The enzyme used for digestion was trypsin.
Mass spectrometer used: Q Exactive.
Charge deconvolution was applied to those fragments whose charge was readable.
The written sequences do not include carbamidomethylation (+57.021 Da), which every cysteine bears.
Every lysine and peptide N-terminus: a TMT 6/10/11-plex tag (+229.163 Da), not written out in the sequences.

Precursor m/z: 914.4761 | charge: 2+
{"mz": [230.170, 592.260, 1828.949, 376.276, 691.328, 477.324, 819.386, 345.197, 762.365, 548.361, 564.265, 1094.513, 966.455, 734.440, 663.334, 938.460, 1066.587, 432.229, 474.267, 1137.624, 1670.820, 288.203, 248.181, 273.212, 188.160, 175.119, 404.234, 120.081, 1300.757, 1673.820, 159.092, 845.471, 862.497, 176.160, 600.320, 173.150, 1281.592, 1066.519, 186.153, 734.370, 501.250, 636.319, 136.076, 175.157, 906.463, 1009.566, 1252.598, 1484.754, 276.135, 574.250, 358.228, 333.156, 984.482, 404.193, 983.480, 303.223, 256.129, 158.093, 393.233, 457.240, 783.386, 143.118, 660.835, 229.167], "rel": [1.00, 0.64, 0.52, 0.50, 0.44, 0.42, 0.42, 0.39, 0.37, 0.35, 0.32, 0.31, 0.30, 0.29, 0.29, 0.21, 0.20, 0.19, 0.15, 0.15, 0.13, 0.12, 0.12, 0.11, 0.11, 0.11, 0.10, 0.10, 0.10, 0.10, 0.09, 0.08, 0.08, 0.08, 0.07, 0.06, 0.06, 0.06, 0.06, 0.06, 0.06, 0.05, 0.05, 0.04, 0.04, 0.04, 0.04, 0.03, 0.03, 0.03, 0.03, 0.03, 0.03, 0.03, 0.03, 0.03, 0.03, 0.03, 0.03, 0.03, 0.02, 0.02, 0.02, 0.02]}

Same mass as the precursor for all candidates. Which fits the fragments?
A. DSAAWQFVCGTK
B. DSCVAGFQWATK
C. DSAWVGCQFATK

B. Series b and y, matched ions: 4 for A, 16 for B and 5 for C.

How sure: 99%
Ion assignments: 230.170 is whole tag, 592.260 is b3, 376.276 is y1, 691.328 is b4, 477.324 is y2, 819.386 is b6, 345.197 is b1, 762.365 is b5, 548.361 is y3, 564.265 is a3, 1094.513 is b8, 966.455 is b7, 734.440 is y4, 663.334 is a4, 938.460 is a7, 1066.587 is y7, 432.229 is b2, 1137.624 is y8, 404.234 is a2, 120.081 is Imm-F, 159.092 is Imm-W, 845.471 is y5-NH3, 862.497 is y5, 1066.519 is a8, 734.370 is a5, 1009.566 is y6, 276.135 is int. FQ, 574.250 is b3-H2O, 333.156 is int. GFQ, 404.193 is int. AGFQ